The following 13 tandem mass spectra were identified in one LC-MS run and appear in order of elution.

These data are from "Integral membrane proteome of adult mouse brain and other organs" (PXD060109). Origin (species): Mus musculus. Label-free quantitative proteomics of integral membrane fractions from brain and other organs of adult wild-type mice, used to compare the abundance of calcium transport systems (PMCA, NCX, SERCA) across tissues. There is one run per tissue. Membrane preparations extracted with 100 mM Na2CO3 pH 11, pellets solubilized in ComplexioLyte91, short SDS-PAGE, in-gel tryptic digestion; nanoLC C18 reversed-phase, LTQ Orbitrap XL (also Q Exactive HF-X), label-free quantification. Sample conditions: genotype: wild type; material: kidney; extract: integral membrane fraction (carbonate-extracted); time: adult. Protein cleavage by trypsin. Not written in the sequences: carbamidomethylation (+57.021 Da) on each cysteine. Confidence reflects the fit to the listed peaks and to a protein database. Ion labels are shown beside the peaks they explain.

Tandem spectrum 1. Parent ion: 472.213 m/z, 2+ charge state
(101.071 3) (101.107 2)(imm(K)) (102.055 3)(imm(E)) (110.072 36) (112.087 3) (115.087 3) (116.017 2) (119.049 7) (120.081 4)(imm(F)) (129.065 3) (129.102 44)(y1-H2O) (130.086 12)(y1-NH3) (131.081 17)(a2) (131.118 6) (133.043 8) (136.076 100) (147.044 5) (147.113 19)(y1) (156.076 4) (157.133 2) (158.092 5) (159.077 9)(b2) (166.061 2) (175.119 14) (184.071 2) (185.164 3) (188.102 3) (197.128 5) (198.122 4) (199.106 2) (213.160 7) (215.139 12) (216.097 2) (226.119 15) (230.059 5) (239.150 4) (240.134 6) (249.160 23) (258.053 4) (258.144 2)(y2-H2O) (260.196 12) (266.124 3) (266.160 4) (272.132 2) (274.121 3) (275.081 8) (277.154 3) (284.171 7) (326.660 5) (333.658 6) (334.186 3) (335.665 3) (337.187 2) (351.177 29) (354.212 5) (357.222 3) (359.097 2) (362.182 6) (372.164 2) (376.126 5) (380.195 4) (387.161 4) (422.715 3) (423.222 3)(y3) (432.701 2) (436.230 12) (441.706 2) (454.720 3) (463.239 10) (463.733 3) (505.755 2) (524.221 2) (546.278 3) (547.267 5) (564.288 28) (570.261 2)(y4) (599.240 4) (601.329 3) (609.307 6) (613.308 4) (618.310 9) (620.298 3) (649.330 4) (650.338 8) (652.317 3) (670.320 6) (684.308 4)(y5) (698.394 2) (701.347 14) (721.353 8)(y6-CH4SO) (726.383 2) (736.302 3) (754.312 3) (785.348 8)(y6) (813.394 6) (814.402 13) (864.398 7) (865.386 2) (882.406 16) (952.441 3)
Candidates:
#1 SATNM(ox)FEK (prob. 90%)
Molecular formula: C39H62N10O15S

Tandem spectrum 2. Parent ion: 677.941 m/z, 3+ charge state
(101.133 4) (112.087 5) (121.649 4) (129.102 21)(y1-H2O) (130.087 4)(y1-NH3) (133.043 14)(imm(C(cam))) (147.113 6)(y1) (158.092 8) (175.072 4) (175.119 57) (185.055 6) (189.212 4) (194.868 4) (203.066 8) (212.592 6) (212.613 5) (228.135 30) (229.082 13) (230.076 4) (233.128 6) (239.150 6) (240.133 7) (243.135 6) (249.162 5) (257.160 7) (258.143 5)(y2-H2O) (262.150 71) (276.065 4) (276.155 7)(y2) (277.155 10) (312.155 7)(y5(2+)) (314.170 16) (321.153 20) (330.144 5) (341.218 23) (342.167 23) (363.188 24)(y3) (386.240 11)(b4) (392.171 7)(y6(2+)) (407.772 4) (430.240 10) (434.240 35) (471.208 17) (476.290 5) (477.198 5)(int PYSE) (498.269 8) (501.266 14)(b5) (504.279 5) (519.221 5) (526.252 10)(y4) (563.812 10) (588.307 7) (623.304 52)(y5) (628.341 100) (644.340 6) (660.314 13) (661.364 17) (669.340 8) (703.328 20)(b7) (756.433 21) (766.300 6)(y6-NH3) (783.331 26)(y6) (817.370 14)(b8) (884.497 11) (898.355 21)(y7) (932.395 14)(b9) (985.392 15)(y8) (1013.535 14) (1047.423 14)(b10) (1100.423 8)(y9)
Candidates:
#1 KGSLDSDNDDSDCPYSEK (prob. 99%)
Molecular formula: C80H122N22O38S

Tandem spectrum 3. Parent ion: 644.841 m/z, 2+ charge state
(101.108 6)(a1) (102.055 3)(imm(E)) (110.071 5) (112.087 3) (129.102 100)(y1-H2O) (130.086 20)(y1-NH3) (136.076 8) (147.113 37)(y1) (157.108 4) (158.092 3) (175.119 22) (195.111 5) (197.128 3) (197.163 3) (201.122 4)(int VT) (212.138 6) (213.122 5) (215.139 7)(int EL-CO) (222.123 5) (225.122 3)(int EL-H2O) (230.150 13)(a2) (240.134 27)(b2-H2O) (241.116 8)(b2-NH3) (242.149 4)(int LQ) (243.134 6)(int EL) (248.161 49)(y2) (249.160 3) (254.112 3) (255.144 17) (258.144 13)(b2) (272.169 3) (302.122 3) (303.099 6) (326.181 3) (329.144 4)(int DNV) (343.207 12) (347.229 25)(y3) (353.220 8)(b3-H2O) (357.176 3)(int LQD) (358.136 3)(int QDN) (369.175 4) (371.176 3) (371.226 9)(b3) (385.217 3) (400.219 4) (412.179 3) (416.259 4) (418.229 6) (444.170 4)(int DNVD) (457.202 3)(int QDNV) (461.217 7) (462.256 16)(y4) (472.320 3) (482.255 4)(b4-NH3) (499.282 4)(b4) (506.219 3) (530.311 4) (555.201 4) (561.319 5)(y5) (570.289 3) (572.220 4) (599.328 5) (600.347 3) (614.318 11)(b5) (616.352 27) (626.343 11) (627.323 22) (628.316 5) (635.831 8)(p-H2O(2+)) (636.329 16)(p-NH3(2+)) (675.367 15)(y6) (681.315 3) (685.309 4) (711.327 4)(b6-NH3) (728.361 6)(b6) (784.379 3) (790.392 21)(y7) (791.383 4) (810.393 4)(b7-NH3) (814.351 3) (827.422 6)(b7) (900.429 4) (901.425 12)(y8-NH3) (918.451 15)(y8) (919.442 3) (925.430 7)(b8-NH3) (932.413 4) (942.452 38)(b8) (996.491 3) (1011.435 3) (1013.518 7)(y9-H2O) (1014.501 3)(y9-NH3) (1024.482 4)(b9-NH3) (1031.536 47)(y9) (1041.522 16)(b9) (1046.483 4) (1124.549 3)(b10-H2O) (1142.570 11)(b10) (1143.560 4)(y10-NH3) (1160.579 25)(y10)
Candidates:
#1 KELQDNVDVTK (prob. 99%)
Molecular formula: C54H93N15O21

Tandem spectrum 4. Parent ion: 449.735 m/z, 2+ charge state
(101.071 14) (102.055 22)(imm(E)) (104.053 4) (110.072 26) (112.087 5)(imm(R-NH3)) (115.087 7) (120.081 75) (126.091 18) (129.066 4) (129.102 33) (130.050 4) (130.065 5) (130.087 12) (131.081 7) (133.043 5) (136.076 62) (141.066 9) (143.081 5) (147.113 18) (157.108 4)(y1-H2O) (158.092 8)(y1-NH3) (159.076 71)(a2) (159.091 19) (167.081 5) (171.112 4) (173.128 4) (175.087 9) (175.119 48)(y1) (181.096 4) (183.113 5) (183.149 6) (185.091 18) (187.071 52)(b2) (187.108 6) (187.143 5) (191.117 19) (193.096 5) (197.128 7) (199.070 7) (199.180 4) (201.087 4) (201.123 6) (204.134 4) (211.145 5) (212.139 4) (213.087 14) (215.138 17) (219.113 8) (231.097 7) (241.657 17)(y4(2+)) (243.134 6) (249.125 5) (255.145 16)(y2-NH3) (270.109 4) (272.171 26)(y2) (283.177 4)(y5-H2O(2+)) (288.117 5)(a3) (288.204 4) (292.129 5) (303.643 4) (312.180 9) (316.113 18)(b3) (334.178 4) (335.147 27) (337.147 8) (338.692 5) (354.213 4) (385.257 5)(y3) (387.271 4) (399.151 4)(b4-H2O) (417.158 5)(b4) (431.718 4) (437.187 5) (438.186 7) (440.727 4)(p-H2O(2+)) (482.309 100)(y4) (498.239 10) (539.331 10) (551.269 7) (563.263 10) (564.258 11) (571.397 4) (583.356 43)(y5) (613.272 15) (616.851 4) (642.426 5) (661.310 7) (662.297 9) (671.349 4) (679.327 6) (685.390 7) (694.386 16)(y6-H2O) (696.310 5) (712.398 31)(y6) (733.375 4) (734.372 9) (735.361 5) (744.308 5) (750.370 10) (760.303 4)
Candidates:
#1 DAETPLPR (prob. 99%)
Molecular formula: C38H63N11O14

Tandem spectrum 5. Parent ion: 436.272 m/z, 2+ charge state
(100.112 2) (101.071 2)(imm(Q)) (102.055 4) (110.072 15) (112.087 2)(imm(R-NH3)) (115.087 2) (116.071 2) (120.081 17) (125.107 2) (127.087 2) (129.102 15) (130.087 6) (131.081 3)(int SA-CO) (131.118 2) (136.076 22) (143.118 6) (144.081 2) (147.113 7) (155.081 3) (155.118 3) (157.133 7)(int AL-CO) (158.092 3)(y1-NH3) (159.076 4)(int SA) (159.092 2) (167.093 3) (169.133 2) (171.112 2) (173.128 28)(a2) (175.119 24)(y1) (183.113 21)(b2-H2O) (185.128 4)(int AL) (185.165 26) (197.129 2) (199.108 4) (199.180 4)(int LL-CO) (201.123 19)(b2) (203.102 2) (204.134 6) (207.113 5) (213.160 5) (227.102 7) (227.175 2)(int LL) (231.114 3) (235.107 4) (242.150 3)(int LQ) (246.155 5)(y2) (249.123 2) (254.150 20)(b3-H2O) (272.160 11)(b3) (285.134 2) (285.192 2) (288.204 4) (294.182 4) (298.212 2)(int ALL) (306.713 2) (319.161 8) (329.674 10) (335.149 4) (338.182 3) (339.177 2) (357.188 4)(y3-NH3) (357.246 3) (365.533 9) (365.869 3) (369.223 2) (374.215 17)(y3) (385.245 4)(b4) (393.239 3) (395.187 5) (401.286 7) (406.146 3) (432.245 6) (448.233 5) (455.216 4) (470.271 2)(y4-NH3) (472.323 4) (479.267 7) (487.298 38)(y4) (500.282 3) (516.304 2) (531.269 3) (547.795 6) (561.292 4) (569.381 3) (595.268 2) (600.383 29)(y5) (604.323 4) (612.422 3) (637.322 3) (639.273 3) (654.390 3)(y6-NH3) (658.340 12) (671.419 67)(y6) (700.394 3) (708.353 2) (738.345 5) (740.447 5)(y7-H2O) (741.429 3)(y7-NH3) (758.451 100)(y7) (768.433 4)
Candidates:
#1 ISALLQAR (prob. 99%)
Molecular formula: C38H70N12O11

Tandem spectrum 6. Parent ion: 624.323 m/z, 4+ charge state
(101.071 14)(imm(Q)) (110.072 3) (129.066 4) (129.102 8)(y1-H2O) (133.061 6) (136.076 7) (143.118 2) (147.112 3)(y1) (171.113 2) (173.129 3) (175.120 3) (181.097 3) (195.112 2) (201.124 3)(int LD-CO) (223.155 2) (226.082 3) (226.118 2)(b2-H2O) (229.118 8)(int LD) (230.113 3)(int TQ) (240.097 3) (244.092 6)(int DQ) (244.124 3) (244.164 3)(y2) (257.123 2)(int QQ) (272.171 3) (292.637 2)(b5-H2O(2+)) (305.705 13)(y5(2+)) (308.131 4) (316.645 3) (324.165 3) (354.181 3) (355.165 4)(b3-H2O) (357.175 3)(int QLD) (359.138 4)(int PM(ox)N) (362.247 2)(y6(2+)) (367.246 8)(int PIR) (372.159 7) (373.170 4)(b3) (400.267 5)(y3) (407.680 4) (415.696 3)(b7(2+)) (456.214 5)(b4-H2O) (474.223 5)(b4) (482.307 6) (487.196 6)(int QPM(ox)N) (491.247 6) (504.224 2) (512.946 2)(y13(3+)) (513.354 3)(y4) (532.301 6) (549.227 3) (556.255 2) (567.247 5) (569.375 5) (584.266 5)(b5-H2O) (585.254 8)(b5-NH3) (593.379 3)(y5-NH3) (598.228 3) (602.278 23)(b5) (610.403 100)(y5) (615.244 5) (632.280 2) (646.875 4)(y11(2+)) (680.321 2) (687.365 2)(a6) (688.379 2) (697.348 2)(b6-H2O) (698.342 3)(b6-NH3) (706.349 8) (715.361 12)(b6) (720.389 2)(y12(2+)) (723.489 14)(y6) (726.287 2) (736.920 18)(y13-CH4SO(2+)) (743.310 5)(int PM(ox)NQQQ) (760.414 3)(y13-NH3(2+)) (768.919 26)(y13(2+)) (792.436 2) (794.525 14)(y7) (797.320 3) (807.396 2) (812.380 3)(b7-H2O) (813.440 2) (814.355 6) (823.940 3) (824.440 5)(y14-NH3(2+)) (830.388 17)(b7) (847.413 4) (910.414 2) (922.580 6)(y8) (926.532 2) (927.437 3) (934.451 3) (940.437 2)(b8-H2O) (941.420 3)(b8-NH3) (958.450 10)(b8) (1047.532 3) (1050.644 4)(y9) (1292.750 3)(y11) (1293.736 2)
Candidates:
#1 KDETQLDQPM(ox)NQQQALPIRPK (prob. 99%)
Molecular formula: C105H176N32O36S

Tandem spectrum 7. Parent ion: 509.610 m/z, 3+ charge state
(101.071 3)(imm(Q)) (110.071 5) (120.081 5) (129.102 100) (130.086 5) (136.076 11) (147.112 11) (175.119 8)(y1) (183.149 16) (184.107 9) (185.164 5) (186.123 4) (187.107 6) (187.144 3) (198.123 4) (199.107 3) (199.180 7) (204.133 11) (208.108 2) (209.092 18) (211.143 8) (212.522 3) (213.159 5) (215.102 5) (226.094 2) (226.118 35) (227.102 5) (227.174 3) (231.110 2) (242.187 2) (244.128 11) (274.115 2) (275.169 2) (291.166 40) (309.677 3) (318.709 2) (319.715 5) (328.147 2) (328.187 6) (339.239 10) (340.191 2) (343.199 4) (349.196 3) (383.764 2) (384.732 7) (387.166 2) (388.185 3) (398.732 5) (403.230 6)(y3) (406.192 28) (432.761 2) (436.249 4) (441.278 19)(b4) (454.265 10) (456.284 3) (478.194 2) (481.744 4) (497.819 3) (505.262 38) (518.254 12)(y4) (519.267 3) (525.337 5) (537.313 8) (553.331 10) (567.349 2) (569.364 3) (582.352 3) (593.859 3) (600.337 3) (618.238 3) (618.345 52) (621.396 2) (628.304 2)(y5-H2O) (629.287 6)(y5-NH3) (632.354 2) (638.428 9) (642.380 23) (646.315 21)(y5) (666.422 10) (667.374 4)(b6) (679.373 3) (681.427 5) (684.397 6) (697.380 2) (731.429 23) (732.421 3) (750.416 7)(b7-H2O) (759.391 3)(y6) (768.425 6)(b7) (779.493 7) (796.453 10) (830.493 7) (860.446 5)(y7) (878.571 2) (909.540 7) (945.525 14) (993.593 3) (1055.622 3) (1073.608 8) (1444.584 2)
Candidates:
#1 KAQLPETIQDVER (prob. 90%)
Molecular formula: C65H111N19O23
Further peaks fit a co-eluting peptide: DKPLKDVIIVDSGK (3+, m/z 509.63): 147.112 [y1], 204.133 [y2], 244.128 [b2], 291.166 [y3], 406.192 [y4], 454.265 [b4], 505.262 [y5], 618.345 [y6], 731.429 [y7], 796.453 [b7], 830.493 [y8], 909.540 [b8], 945.525 [y9]

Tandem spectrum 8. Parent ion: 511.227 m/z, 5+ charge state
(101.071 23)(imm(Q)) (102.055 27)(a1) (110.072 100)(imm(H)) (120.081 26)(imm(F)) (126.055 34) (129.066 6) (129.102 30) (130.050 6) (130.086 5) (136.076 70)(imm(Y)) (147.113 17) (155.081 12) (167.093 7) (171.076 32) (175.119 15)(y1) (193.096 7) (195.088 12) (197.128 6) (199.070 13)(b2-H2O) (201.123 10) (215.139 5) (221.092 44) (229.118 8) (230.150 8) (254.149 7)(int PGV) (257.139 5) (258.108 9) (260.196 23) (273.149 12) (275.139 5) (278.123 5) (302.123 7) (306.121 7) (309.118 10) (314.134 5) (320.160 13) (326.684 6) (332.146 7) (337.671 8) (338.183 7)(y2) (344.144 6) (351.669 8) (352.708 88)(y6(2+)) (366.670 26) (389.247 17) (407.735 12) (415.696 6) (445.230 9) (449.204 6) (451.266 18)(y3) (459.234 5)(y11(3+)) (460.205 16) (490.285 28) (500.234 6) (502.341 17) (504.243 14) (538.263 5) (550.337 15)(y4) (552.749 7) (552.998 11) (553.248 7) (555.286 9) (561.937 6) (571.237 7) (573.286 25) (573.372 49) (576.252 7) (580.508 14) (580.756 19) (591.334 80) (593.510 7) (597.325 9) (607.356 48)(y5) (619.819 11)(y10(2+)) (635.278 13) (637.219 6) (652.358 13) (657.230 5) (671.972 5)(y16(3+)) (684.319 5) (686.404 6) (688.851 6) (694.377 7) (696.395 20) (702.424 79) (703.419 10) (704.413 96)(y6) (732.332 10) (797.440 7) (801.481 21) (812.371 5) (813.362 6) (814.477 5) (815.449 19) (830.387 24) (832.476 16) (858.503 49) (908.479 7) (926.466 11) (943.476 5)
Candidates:
#1 ESQGHESDCFHSYFHPGVIYR (prob. 90%)
Molecular formula: C113H154N32O35S
Further peaks fit a co-eluting peptide: TKDDLEQLTTEIK (3+, m/z 511.94): 147.113 [y1], 230.150 [b2], 260.196 [y2], 460.205 [b4], 490.285 [y4], 573.286 [b5], 591.334 [y5], 830.387 [b7], 832.476 [y7], 943.476 [b8]

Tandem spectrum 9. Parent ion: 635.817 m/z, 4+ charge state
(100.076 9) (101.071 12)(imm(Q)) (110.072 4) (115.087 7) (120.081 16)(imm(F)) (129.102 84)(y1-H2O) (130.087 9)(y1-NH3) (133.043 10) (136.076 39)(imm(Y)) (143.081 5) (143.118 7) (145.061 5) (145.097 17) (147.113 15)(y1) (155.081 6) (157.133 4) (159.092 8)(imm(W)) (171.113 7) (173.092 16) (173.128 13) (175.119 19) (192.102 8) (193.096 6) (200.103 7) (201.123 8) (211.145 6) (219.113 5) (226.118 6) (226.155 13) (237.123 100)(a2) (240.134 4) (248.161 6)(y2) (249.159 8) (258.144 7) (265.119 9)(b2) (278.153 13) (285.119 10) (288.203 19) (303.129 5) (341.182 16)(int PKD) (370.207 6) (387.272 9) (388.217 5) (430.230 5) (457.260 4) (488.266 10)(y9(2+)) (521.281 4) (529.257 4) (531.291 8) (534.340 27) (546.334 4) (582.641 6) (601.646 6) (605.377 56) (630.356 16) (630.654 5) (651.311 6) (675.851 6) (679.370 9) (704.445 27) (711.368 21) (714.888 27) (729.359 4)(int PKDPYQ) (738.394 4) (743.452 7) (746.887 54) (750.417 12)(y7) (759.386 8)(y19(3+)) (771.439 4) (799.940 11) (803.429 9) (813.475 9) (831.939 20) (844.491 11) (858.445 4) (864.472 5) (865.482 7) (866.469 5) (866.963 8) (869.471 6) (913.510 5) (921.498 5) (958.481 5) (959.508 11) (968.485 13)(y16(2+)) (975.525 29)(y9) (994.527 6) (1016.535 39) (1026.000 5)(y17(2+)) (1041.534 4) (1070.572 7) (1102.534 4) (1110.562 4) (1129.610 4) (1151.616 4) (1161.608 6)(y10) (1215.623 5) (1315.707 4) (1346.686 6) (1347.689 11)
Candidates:
#1 TYPKDPYQEEKWPQGFGQLTK (prob. 90%)
Molecular formula: C118H170N28O35
Further peaks fit a co-eluting peptide: AAIGDTLVQDIR (2+, m/z 636.35): 143.081 [b2], 175.119 [y1], 288.203 [y2], 531.291 [y4], 630.356 [y5], 844.491 [y7], 869.471 [b9], 1016.535 [y9]

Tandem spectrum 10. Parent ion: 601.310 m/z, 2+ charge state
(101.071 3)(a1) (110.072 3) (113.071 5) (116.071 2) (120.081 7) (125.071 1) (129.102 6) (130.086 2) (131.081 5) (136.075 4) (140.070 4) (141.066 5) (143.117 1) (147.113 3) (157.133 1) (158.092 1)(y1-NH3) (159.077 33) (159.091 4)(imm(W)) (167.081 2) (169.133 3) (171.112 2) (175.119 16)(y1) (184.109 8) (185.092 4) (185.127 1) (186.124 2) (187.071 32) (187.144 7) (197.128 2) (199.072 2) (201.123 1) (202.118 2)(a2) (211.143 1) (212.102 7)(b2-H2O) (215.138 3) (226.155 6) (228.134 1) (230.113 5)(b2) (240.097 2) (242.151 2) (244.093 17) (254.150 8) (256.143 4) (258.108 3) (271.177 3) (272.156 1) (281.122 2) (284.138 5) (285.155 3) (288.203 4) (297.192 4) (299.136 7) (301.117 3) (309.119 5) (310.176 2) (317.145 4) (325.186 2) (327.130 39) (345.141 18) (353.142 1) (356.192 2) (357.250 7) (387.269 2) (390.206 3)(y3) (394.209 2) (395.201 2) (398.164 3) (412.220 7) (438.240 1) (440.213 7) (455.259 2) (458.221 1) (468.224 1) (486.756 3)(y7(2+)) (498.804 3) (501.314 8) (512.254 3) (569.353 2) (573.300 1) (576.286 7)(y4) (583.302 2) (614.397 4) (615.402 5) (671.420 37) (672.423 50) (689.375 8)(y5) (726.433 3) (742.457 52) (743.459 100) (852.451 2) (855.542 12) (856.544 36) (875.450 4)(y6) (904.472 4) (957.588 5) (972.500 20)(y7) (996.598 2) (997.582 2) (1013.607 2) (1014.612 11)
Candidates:
#1 QTPWLWNTR (prob. 90%)
Molecular formula: C56H80N16O14

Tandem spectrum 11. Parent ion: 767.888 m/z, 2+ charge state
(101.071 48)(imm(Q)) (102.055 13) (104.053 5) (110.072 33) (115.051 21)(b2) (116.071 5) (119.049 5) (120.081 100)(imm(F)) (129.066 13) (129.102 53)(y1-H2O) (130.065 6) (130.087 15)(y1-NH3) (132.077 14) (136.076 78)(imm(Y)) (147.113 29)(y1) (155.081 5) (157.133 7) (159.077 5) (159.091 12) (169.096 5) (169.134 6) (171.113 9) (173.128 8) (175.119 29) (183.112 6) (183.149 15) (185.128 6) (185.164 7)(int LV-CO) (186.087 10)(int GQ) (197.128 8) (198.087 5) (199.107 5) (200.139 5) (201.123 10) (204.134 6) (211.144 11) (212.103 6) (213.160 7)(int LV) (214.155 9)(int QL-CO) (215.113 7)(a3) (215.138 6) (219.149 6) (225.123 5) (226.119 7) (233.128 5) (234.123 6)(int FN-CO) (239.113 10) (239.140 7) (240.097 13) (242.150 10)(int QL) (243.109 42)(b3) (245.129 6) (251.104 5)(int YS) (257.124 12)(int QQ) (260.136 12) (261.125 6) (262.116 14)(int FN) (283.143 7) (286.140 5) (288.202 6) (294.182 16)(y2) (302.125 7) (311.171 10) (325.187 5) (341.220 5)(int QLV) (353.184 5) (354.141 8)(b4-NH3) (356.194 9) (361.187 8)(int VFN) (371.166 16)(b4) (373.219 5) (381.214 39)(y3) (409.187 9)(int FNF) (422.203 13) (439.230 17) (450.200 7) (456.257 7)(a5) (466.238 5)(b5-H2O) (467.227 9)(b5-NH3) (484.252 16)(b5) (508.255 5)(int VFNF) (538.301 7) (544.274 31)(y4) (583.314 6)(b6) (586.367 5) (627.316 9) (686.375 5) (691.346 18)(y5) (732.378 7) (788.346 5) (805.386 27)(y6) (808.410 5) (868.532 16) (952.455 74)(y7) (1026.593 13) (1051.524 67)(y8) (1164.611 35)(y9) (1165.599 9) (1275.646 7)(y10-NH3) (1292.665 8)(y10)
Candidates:
#1 GGQQLVFNFYSFK (prob. 99%)
Molecular formula: C74H103N17O19

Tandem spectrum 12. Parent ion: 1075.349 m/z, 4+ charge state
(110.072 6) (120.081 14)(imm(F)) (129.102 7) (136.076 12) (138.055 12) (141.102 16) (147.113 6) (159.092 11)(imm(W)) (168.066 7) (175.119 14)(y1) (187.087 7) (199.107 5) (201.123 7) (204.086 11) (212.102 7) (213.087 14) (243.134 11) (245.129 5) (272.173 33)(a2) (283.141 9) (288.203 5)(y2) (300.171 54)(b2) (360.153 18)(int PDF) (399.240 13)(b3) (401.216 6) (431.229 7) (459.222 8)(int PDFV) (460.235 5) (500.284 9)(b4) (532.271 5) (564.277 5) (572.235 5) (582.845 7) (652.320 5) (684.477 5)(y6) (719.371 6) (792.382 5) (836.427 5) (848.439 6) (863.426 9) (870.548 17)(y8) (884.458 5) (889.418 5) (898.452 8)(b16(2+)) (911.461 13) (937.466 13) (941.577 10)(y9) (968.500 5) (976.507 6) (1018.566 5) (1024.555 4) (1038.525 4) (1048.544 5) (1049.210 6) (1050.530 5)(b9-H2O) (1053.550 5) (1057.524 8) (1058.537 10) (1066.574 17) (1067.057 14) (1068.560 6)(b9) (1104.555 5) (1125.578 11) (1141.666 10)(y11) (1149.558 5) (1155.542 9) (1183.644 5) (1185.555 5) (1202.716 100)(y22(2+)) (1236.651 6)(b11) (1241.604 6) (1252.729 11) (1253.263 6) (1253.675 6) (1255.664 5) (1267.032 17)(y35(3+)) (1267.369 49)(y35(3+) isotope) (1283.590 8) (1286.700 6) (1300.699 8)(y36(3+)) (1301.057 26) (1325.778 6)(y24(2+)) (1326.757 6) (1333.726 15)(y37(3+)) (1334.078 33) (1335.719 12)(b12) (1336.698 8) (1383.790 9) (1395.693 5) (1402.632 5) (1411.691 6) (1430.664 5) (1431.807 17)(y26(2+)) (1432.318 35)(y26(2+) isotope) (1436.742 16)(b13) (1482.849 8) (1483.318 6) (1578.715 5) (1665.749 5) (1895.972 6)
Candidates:
#1 LWVTPGEREPAVTPDFVPFVQLRPLNVVAEAGEAVLLLR (prob. 90%)
Molecular formula: C200H317N51O54

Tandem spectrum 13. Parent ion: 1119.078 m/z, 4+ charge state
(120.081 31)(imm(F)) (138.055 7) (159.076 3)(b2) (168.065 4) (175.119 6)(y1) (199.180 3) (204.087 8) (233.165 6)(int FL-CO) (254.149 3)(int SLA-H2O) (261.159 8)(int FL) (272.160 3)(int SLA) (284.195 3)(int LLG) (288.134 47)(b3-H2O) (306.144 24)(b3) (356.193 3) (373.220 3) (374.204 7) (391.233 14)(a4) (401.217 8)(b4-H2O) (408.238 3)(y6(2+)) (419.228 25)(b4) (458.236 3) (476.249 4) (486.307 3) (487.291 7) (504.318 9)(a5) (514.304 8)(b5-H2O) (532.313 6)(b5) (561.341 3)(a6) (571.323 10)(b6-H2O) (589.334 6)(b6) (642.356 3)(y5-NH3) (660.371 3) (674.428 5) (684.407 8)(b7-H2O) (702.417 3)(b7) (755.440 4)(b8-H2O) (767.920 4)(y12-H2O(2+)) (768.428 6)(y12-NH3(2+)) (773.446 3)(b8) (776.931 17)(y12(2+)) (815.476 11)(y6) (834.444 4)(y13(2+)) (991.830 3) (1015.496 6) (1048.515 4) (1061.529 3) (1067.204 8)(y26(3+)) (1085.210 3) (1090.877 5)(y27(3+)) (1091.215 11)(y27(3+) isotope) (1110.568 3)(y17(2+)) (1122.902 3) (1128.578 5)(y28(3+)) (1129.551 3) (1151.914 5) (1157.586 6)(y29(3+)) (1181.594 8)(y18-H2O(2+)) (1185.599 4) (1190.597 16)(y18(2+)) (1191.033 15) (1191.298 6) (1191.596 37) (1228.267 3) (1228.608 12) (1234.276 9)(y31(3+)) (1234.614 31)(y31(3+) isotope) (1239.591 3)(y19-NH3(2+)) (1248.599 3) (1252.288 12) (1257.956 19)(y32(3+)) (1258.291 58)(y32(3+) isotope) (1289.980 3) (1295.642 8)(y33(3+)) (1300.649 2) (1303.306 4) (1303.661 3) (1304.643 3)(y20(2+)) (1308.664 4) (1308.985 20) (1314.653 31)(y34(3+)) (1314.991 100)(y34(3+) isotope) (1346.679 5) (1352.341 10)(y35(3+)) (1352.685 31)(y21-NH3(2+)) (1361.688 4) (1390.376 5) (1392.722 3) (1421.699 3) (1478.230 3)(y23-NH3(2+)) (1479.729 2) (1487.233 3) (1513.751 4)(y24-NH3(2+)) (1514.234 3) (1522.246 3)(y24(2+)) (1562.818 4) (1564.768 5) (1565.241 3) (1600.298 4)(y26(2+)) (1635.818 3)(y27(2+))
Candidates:
#1 GTFLLGLAETSLAGVANHLLDCFIYEDQIRPQDREELLR (prob. 99%)
Molecular formula: C198H314N54O62S